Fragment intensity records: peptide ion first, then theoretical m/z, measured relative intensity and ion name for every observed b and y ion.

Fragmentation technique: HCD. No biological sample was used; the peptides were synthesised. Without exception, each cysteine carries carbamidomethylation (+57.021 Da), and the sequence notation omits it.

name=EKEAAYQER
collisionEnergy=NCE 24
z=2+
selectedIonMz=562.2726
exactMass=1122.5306
175.119   8 y1
258.145   12 b2
369.182   8 y6++
387.187   23 b3
432.220   12 y3
458.225   8 b4
497.751   23 y8++
595.283   31 y4
666.321   35 y5
737.358   50 y6
866.400   100 y7

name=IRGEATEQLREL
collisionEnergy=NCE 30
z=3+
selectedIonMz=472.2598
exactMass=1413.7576
132.102   48 y1
270.192   5 b2
314.674   11 b6++
379.196   7 b7++
417.246   43 y3
456.257   33 b4
527.294   70 b5
530.330   72 y4
577.817   10 b10++
628.341   64 b6
642.339   31 b11++
658.388   100 y5
757.384   32 b7
787.431   30 y6
885.442   11 b8

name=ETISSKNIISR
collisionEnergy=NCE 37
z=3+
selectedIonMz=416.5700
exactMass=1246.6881
175.119   35 y1
231.098   4 b2
262.151   52 y2
365.732   12 y6++
375.235   69 y3
409.248   7 y7++
452.764   17 y8++
488.319   51 y4
509.306   2 y9++
602.362   100 y5
730.457   18 y6
760.384   1 b7
817.489   12 y7
904.521   20 y8

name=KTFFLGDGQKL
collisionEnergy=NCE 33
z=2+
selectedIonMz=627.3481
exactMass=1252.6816
132.102   14 y1
230.150   36 b2
260.197   100 y2
377.218   18 b3
388.255   5 y3
445.277   55 y4
524.287   18 b4
560.304   9 y5
561.801   5 b10++
617.325   77 y6
637.371   32 b5
694.392   9 b6
730.409   45 y7
809.419   32 b7
866.441   9 b8
877.478   41 y8
994.499   36 b9
1024.546   50 y9
1125.594   41 y10

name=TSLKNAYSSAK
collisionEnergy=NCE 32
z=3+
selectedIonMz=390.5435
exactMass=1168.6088
147.113   43 y1
189.087   23 b2
196.611   2 y4++
218.150   39 y2
278.142   1 y5++
302.171   1 b3
305.182   37 y3
392.214   100 y4
430.266   3 b4
434.730   27 y8++
491.272   7 y9++
534.788   8 y10++
544.309   9 b5
555.277   28 y5
615.346   13 b6
626.314   21 y6
740.357   53 y7
868.452   15 y8

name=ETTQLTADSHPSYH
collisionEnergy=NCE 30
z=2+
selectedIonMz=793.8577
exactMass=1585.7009
156.077   33 y1
231.098   8 b2
319.140   10 y2
406.172   13 y3
460.204   18 b4
503.225   85 y4
564.259   7 y10++
573.288   12 b5
628.289   7 y11++
640.284   11 y5
678.813   12 y12++
727.316   24 y6
842.343   23 y7
913.380   43 y8
1014.428   100 y9
1127.512   39 y10

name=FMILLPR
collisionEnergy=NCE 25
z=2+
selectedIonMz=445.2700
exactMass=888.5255
175.119   2 y1
272.172   8 y2
279.116   39 b2
306.216   5 y5++
371.736   2 y6++
385.256   22 y3
392.200   8 b3
498.340   59 y4
611.424   100 y5
742.464   13 y6

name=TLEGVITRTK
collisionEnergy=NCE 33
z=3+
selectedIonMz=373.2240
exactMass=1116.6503
147.113   27 y1
215.139   31 b2
248.160   8 y2
253.158   2 y4++
309.700   13 y5++
387.745   6 y7++
404.262   13 y3
452.267   4 y8++
505.309   100 y4
618.393   97 y5
717.462   11 y6
774.483   32 y7
903.526   5 y8

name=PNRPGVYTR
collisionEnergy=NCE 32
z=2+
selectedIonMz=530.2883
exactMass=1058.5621
175.119   44 y1
212.103   10 b2
276.167   4 y2
346.690   4 y6++
368.204   41 b3
392.709   4 b7++
424.741   10 y7++
439.230   3 y3
443.233   6 b8++
481.762   7 y8++
522.278   38 b5
595.320   6 y5
621.347   12 b6
692.373   100 y6
784.410   13 b7
885.458   17 b8

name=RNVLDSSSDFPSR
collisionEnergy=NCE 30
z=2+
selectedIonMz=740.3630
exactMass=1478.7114
506.272   100 y4
598.331   36 b5
882.395   27 y8
974.454   82 b9
1121.522   9 b10

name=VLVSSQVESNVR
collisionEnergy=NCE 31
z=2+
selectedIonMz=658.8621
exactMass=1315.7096
175.119   6 y1
213.160   85 b2
274.187   3 y2
312.228   10 b3
388.230   2 y3
399.260   4 b4
416.220   1 y7++
459.736   2 y8++
475.262   14 y4
503.252   1 y9++
552.786   2 y10++
604.305   31 y5
614.351   3 b6
703.373   33 y6
713.419   1 b7
831.432   19 y7
918.464   36 y8
1005.496   100 y9
1104.564   56 y10
1217.648   3 y11